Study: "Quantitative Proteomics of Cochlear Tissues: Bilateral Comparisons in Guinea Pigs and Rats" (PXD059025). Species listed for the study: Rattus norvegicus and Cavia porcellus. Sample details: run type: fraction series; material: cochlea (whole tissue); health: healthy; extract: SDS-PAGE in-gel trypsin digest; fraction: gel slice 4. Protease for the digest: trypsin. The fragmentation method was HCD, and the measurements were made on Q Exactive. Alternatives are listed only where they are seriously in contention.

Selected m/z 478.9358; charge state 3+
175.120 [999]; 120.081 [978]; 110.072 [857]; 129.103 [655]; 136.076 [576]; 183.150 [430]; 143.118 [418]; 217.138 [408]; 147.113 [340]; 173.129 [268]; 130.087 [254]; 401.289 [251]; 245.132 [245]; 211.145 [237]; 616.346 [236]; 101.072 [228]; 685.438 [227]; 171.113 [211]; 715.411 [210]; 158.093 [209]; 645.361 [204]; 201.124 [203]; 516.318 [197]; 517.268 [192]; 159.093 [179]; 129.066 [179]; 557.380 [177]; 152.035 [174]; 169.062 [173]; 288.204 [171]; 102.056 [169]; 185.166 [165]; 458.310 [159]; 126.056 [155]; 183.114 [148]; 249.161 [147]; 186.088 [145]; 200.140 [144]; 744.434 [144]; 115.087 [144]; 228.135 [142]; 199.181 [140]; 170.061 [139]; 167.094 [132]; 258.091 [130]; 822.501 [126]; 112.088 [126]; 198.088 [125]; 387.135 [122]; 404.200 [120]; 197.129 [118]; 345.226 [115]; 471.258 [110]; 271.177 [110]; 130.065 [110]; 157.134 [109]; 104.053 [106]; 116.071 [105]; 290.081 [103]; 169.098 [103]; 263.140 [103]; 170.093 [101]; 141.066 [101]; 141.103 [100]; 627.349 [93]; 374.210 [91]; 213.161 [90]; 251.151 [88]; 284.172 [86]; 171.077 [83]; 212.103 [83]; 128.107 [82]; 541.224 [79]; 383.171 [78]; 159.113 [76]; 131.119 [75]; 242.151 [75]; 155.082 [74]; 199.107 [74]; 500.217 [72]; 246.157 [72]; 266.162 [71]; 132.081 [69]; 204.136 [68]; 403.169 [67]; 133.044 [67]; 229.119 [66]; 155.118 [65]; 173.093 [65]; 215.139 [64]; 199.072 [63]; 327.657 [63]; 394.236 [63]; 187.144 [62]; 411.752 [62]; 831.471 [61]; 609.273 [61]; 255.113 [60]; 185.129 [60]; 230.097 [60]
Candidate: LPC[+57.0215]ELHQVIVAR (almost certain)
Modifications: carbamidomethylation on C3; Error: +3.0 ppm; Explained intensity: 27%; Bond coverage: 9 of 11; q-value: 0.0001; Protein: Calpain-2 catalytic subunit (CAPN2, H0VWP6); Position in protein: 638-649; Species: Cavia porcellus; Measured neutral mass: 1433.786 Da; Stretches of unproven order: L1-P2, C3-E4
Fragment annotation: 175.120 is y1; 246.157 is y2; 345.226 is y3; 458.310 is y4; 557.380 is y5; 685.438 is y6; 822.501 is y7; 411.752 is y7 2+; 211.145 is b2; 500.217 is b4; 158.093 is y1-NH3; 183.150 is a2; 387.135 is int PC[+57.0215]E; 403.169 is int C[+57.0215]EL; 101.072 is Q immonium; 102.056 is E immonium; 110.072 is H immonium; 112.088 is R-NH3 immonium; 133.044 is C(cam) immonium